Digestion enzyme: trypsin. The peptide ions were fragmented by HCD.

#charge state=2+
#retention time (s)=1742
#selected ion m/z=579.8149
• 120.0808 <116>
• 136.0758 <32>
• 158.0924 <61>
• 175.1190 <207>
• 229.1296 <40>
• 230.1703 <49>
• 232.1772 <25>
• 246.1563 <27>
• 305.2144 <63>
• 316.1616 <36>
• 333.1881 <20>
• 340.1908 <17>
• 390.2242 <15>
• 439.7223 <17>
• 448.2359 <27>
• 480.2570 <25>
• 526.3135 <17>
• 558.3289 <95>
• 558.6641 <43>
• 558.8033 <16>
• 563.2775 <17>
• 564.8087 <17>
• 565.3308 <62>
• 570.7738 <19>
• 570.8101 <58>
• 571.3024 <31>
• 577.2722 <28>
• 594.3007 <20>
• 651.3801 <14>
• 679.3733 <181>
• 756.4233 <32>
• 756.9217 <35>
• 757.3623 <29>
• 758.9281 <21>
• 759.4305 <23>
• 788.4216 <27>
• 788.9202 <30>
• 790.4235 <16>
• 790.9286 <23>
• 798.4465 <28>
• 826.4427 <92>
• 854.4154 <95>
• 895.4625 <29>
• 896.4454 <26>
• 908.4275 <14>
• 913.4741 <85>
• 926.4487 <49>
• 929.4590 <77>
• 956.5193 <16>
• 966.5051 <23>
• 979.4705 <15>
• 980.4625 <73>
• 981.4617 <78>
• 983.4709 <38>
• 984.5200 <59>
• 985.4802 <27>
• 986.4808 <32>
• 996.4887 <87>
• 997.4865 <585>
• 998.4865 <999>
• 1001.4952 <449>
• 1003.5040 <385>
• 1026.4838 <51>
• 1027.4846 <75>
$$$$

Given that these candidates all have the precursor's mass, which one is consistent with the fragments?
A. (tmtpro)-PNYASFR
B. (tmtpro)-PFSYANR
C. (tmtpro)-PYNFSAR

C ((tmtpro)-PYNFSAR).

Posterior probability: 99%
Fragment ions: 120.0808 [F immonium], 136.0758 [Y immonium], 158.0924 [y1-NH3], 175.1190 [y1], 229.1296 [y2-NH3], 246.1563 [y2], 305.2144 [cleaved tag], 316.1616 [y3-NH3], 333.1881 [y3], 480.2570 [y4], 565.3308 [b2], 570.8101 [parent-H2O++], 571.3024 [parent-NH3++], 577.2722 [y5-NH3], 594.3007 [y5], 651.3801 [a3], 679.3733 [b3], 757.3623 [y6], 798.4465 [a4], 826.4427 [b4], 895.4625 [b5-H2O], 896.4454 [b5-NH3], 913.4741 [b5], 956.5193 [a6], 966.5051 [b6-H2O], 984.5200 [b6]